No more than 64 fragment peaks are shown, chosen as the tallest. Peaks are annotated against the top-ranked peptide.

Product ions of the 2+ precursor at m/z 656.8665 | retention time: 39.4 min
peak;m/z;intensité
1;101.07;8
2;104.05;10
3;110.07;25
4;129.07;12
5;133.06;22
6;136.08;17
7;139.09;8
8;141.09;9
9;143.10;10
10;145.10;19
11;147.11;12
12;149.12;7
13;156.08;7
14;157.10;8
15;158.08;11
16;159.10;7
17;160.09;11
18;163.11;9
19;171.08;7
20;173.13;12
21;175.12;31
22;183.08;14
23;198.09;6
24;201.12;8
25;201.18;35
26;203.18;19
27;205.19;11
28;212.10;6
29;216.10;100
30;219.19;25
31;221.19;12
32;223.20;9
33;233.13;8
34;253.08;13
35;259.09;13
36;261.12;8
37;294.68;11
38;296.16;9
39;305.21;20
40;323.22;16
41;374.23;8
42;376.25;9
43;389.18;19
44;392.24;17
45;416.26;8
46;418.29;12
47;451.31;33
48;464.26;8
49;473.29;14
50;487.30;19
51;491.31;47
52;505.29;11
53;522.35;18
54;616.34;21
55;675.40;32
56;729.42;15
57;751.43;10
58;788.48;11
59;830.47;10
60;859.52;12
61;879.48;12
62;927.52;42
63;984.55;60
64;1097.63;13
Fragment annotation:
y1	175.12
y4	416.26
y5	487.30
y6	616.34
y7	729.42
y8	830.47
y9	927.52
y9^2	464.26
y10	984.55
y11	1097.63
b2	216.10
b2-H2O	198.09
Ranking:
#1 TNLGPTLEAAGLR | 99%
PTMs: none | Theoretical neutral mass: 1311.7147 Da | Cleavages seen: 9 of 12 | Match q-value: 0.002 | Protein's organism: Penaeus vannamei

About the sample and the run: The sample was obtained from Penaeus vannamei. Conditions of this sample: material: hepatopancreas; treatment: white spot syndrome virus infection; time: 12 h post infection. Protease used: trypsin. Recorded on Q Exactive HF.